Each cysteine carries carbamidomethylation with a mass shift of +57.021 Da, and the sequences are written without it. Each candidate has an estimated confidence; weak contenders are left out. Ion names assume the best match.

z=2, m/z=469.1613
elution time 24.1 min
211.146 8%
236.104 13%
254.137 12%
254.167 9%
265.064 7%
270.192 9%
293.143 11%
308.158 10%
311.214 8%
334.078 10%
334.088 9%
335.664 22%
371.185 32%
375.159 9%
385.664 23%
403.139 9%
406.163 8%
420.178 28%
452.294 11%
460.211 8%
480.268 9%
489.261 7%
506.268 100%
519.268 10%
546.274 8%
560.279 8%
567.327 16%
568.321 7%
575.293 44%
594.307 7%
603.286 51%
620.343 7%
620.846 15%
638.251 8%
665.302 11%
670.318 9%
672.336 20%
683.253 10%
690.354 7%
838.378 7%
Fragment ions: y4 (506.268) | y6++ (385.664) | y5-H3PO4 (575.293) | y6-H3PO4 (672.336) | b3-H3PO4 (334.078) | p-H3PO4++ (420.178)
Match: S[Phospho]PS[Phospho]PSFR (fairly confident, 95%)
Mods: phosphorylation on S1 and phosphorylation on S3 | Formula: C34H54N10O17P2 | Calculated monoisotopic mass: 936.3144 Da | Cleavages seen: 2 of 6 | Protein match: Choline-phosphate cytidylyltransferase A (PCYT1A, P49585) | Taxon: Homo sapiens | Stretches of unproven order: P2-S3, P4-R7

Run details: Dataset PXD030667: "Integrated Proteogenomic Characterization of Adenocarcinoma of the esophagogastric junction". Taxonomy: Homo sapiens. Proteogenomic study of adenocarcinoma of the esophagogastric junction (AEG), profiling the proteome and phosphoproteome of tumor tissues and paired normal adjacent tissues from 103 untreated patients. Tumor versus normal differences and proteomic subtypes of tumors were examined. Protein digestion was performed with trypsin. The spectra were recorded on autoflex.